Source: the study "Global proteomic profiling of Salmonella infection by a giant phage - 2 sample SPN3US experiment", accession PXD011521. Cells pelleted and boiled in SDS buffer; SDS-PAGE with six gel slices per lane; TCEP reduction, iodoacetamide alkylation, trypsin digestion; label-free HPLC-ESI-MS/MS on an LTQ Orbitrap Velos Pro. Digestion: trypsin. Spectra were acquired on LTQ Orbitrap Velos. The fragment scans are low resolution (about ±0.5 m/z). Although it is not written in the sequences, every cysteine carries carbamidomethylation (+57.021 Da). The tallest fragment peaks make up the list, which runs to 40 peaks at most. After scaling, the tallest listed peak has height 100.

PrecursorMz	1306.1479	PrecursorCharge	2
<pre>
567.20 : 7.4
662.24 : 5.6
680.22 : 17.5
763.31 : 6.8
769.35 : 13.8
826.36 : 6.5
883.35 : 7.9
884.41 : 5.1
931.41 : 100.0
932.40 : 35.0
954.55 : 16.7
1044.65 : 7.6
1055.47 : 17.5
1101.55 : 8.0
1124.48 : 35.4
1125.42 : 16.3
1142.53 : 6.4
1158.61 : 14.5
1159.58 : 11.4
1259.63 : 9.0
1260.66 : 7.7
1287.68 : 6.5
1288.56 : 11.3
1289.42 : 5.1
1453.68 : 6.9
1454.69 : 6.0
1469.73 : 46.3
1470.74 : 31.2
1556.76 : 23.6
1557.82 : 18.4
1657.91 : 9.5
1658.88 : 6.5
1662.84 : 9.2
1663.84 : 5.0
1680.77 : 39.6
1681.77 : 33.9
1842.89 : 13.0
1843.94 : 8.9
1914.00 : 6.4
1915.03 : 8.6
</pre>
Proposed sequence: TN(-17.03)GEVTLAGGATSPLTGGLPATATEDVK
Estimated probability: 65%
Measured neutral mass: 2610.281 Da
Ions assigned:
567.20,b6-H2O
662.24,y6
680.22,b7-H2O
763.31,y7
769.35,b8
826.36,b9
883.35,b10
884.41,b10+i
931.41,y9
932.40,y9+i
954.55,b11
1044.65,y10
1055.47,b12
1101.55,y11
1124.48,b13-H2O
1142.53,b13
1158.61,y12
1159.58,y12+i
1259.63,y13
1260.66,y13+i
1453.68,b16
1454.69,b16+i
1469.73,y15
1470.74,y15+i
1556.76,y16
1557.82,y16+i
1657.91,y17
1658.88,y17+i
1662.84,b19-H2O
1680.77,b19
1681.77,b19+i
1842.89,y20
1843.94,y20+i
1914.00,y21
1915.03,y21+i